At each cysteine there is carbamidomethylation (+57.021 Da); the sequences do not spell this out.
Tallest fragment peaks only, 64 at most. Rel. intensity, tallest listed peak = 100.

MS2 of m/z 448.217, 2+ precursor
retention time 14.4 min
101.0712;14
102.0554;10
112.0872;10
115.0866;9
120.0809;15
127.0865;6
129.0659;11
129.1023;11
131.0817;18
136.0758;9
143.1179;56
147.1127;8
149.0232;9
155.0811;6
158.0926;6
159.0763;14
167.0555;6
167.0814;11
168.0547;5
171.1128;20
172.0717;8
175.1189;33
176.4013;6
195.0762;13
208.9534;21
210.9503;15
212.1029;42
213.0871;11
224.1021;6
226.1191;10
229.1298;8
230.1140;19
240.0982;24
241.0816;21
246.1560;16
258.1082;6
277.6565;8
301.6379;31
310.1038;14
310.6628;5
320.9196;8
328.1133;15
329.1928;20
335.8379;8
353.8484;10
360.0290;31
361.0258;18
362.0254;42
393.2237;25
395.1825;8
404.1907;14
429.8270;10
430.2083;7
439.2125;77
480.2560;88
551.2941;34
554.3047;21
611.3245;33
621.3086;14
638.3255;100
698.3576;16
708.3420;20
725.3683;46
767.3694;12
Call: QESASFAR 99%
Modified residues: none | Monoisotopic mass: 894.4195 Da | Matched intensity: 46% | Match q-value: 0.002 | Neutral mass: 894.419 Da | Stretches of unproven order: none
What each peak is: {"638.3255": "y6", "480.2560": "y4", "439.2125": "precursor-H2O^2+", "551.2941": "y5", "175.1189": "y1", "393.2237": "y3", "240.0982": "b2-H2O", "241.0816": "b2-NH3", "230.1140": "a2", "131.0817": "internal-SA-CO", "246.1560": "y2", "328.1133": "b3-NH3", "120.0809": "Imm-F", "159.0763": "internal-SA", "101.0712": "a1", "767.3694": "y7", "112.0872": "Imm-R-NH3", "102.0554": "Imm-E", "229.1298": "y2-NH3", "258.1082": "b2", "158.0926": "y1-NH3", "310.6628": "y6-H2O^2+"}

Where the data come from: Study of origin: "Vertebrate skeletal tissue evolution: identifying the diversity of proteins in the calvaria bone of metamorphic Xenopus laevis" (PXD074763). The sample was sourced from Xenopus laevis. Recorded for this sample: material: calvaria bone (frontoparietal); time: stage NF60 (metamorphic tadpole). The digesting enzyme was trypsin. The instrument was Q Exactive HF-X, and the fragmentation method was HCD.